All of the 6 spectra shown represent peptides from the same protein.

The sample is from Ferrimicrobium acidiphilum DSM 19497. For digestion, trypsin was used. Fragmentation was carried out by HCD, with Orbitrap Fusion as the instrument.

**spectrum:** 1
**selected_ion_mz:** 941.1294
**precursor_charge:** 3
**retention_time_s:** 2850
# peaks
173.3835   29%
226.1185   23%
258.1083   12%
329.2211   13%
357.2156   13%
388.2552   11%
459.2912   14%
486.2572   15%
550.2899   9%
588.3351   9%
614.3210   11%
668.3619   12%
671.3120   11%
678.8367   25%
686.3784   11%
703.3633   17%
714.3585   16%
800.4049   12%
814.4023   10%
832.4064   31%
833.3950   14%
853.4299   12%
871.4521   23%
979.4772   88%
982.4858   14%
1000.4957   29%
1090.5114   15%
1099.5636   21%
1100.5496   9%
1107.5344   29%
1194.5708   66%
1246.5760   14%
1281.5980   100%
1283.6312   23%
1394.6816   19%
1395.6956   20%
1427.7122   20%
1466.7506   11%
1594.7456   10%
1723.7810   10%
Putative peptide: ATAIESINAEVQEALSSQFEDQ[+0.9840]AGAIK
Assignment confidence: firm
Assigned peaks:
mz,ion
1281.60,y12
979.48,y9
1194.57,y11
832.41,y8
1000.50,b10
1107.53,y10
226.12,b3-H2O
871.45,b9
1099.56,b11
1395.70,y13 iso1
1427.71,b14
1394.68,y13
703.36,y7
486.26,b5
1090.51,y10-NH3
459.29,y5
982.49,b10-H2O
357.22,b4
329.22,a4
668.36,b7-H2O
258.11,int. QE
388.26,y4
686.38,b7
1594.75,y15
814.40,y8-H2O
588.34,y6

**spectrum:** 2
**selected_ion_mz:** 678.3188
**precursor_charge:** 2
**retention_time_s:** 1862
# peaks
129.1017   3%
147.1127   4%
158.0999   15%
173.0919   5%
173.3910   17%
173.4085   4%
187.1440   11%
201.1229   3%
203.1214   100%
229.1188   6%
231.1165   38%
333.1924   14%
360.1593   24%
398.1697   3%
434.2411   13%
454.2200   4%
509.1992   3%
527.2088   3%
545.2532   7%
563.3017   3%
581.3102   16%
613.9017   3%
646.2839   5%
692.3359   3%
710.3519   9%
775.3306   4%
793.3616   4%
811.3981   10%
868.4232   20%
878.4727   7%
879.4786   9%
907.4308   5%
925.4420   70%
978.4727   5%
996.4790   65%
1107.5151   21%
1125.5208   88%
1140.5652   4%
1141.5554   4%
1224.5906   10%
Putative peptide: MVEAGGTEFTWK
Assignment confidence: firm
Assigned peaks:
mz,ion
203.12,a2
1125.52,y10
925.44,y8
996.48,y9
231.12,b2
360.16,b3
1107.52,y10-H2O
868.42,y7
581.31,y4
333.19,y2
434.24,y3
811.40,y6
1224.59,y11
710.35,y5
229.12,int. VE
646.28,b7
907.43,y8-H2O
978.47,y9-H2O
775.33,b8
454.22,y8-H2O++
147.11,y1
201.12,int. VE-CO
692.34,y5-H2O
129.10,y1-H2O
563.30,y4-H2O

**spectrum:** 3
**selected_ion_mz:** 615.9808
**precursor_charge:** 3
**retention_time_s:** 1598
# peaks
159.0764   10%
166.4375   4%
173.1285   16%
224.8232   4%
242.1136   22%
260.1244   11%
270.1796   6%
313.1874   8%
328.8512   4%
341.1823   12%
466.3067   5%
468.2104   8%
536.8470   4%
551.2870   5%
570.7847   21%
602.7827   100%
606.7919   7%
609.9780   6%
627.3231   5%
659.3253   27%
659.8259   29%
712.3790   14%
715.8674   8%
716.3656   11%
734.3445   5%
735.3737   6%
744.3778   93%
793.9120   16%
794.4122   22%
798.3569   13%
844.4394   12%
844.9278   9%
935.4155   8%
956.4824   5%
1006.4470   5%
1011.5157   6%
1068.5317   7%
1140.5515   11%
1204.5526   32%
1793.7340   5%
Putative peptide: SATVGLIPTAHGSGM[+15.9949]FQR
Assignment confidence: firm
Assigned peaks:
mz,ion
602.78,y11++
744.38,y14++
1204.55,y11
659.83,y12++ iso1
659.33,y12++
794.41,y15++ iso1
242.11,b3-H2O
570.78,y11-CH4SO++
793.91,y15++
712.38,y14-CH4SO++
798.36,y7
844.44,y16++
341.18,b4-H2O
1140.55,y11-CH4SO
716.37,y13++ iso1
260.12,b3
159.08,b2
935.42,y8
715.87,y13++
468.21,y8++
270.18,int. VGL
609.98,parent-H2O+++
735.37,y14-H2O++
1006.45,y9
627.32,y12-CH4SO++

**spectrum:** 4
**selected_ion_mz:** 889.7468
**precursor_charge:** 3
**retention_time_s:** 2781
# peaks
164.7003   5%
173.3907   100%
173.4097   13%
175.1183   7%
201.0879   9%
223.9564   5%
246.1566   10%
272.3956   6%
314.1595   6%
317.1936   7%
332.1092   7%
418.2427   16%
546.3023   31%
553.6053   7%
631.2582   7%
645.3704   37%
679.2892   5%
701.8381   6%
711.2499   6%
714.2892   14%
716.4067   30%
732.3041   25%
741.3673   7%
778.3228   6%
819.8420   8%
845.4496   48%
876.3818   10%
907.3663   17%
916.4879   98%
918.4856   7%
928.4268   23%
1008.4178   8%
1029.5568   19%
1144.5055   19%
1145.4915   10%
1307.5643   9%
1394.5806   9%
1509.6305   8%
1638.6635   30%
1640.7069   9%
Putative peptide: EPMSWTPVTDYSDEIAQ[+0.9840]AVQTAAR
Assignment confidence: good
Assigned peaks:
mz,ion
916.49,y9
845.45,y8
645.37,y6
546.30,y5
1638.66,b14
716.41,y7
732.30,b6
928.43,b8
1144.51,b10
418.24,y4
714.29,b6-H2O
246.16,y2
1307.56,b11
201.09,int. AQ[+0.9840]
1509.63,b13
631.26,b5
175.12,y1
332.11,int. SDE
317.19,y3

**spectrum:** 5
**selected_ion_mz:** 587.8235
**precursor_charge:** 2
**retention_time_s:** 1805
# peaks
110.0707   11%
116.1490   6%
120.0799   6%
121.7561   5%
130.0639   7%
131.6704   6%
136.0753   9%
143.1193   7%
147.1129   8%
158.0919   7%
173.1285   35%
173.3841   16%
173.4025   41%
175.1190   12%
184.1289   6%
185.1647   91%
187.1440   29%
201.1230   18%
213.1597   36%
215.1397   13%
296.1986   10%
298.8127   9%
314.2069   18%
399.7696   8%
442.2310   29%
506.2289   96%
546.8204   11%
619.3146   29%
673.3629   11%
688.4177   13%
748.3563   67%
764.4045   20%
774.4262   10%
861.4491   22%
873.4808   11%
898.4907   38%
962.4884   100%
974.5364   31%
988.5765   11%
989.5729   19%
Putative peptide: IVTIQ[+0.9840]IPM[+15.9949]DK
Assignment confidence: good
Assigned peaks:
mz,ion
962.49,y8
506.23,y4
185.16,a2
748.36,y6
898.49,y8-CH4SO
213.16,b2
173.13,int. VT-CO
619.31,y5
442.23,y4-CH4SO
187.14,int. TI-CO
861.45,y7
201.12,int. VT
314.21,b3
215.14,int. TI
296.20,b3-H2O
147.11,y1

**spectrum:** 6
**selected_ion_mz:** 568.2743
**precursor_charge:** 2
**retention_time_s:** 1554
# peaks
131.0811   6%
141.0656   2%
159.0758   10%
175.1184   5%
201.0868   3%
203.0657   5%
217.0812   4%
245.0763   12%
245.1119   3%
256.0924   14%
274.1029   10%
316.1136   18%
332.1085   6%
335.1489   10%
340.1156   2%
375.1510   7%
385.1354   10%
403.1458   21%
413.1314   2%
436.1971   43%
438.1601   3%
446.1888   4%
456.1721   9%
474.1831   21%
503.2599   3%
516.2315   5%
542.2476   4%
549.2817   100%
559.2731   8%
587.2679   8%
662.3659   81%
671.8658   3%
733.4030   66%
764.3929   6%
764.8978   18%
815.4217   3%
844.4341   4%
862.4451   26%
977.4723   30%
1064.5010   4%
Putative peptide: ASDQ[+0.9840]AILTC[+57.0215]R
Assignment confidence: firm
Assigned peaks:
mz,ion
549.28,y4
662.37,y5
733.40,y6
436.20,y3
977.47,y8
862.45,y7
474.18,b5
403.15,b4
316.11,int. DQ[+0.9840]A
256.09,b3-H2O
245.08,int. DQ[+0.9840]
274.10,b3
385.14,b4-H2O
159.08,b2
335.15,y2
456.17,b5-H2O
587.27,b6
559.27,parent-H2O++
375.15,a4
131.08,a2
332.11,int. SDQ[+0.9840]
203.07,int. SD
175.12,y1
446.19,a5
1064.50,y9
217.08,int. DQ[+0.9840]-CO
844.43,y7-H2O
201.09,int. Q[+0.9840]A
141.07,b2-H2O

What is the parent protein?
Polyribonucleotide nucleotidyltransferase (pnp, A0A0D8FYI0).

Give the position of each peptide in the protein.
ASDQAILTCR (85-94), MVEAGGTEFTWK (196-207), EPMSWTPVTDYSDEIAQAVQTAAR (250-273), ATAIESINAEVQEALSSQFEDQAGAIK (289-315), SATVGLIPTAHGSGMFQR (349-366), IVTIQIPMDK (576-585).

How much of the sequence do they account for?
They cover 101 of 768 residues (13%).